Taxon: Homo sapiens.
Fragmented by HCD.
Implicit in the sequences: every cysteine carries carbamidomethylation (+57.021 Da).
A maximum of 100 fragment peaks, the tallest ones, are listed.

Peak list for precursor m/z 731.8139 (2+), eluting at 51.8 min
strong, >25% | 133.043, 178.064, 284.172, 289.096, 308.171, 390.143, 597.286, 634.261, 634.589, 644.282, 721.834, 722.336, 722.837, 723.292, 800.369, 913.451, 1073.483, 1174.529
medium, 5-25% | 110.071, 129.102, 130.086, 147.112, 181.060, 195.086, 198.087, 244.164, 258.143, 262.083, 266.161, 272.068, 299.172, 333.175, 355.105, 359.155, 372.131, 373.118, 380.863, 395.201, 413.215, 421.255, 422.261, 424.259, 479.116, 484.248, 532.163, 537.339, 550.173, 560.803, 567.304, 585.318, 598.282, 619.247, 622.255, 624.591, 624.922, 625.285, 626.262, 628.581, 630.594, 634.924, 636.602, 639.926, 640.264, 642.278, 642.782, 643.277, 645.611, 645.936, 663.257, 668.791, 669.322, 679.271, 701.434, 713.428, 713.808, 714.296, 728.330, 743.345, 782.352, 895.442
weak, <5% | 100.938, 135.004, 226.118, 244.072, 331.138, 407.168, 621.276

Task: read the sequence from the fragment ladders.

Neutral mass 1461.613 Da (precursor m/z 731.8139, 2+).

y ladder, read from the C-terminal end, beginning with water plus a proton (19.018):
y1 147.112: +128.094 = K
y2 284.172: +137.060 = H
y3 413.215: +129.043 = E
y4 484.248: +71.033 = A
y5 644.282: +160.034 = C(+57.02)
y6 743.345: +99.063 = V
y7 800.369: +57.024 = G
y8 913.451: +113.082 = L/I
y9 1073.483: +160.032 = C(+57.02)
y10 1174.529: +101.046 = T
From: last y ion; to: whole peptide (MH+); difference: 288.09 = a gap consistent with C(+57.02) + Q

b fragments, read from the N-terminus, starting with one proton (1.007):
b2 289.096: +288.089 = a gap consistent with C(+57.02) + Q
b3 390.143: +101.047 = T
b4 550.173: +160.030 = C(+57.02)
b5 663.257: +113.084 = L/I

Sequence with mass gaps: [288.089]TCLGVCAEHK. Each L may be isoleucine.

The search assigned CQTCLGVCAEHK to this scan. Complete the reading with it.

288.089: C(cam)Q, 288.089 by calculation
Peptide mass: 1461.616 Da (calculated).

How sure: 0.99
Fragment annotation:
110.071	imm(H)
129.102	y1-H2O
130.086	y1-NH3
133.043	a1
147.112	y1
244.072	int(TC-H2O)
262.083	int(TC)
266.161	y2-H2O
272.068	b2-NH3
284.172	y2
289.096	b2
372.131	b3-H2O
373.118	b3-NH3
390.143	b3
395.201	y3-H2O
413.215	y3
484.248	y4
532.163	b4-H2O
550.173	b4
626.262	y5-H2O
643.277	y11-NH3++
644.282	y5
663.257	b5
723.292	prec-NH3++
743.345	y6
782.352	y7-H2O
800.369	y7
895.442	y8-H2O
913.451	y8
1073.483	y9
1174.529	y10